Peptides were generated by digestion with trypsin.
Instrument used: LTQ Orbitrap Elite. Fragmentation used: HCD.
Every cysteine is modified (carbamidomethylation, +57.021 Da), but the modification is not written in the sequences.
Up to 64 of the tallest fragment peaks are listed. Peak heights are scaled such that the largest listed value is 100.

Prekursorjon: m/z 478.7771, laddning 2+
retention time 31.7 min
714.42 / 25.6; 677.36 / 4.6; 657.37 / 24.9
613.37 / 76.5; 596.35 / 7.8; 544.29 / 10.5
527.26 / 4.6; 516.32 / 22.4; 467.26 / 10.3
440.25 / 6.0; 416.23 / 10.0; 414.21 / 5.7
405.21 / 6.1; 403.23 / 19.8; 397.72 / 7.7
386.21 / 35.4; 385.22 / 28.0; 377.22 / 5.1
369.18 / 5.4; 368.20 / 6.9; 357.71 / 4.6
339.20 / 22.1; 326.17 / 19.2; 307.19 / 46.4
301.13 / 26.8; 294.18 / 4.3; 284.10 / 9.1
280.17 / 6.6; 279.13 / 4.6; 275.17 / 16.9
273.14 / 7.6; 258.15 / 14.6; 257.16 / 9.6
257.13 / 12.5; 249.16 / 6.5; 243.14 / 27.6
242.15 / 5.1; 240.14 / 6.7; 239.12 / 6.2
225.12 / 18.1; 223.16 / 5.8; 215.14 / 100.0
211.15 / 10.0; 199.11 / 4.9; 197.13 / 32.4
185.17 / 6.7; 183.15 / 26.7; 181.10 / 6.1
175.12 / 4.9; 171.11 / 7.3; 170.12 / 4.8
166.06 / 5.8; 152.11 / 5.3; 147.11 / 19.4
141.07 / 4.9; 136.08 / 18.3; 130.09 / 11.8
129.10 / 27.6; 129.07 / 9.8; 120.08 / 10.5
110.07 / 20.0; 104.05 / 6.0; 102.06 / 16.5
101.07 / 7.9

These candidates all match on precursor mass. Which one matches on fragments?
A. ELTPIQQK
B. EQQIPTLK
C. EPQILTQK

Answer A: ELTPIQQK. Looking at matched b and y ions, we get 9 for A, 1 for B and 2 for C.

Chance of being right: 99%
Peak identities: immonium Q 101.07, a1 102.06, y1-H2O 129.10, y1-NH3 130.09, y1 147.11, internal TP-CO 171.11, internal TP-H2O 181.10, internal PI-CO 183.15, internal TP 199.11, internal PI 211.15, a2 215.14, b2-H2O 225.12, internal IQ 242.15, b2 243.14, internal QQ 257.13, y2-H2O 257.16, y2-NH3 258.15, y2 275.17, y5 2+ 307.19, b3-H2O 326.17, internal PIQ 339.20, y6 2+ 357.71, y3-H2O 385.22, y3-NH3 386.21, y3 403.23, internal TPIQ 440.25, internal PIQQ 467.26, y4 516.32, y5-NH3 596.35, y5 613.37, y6 714.42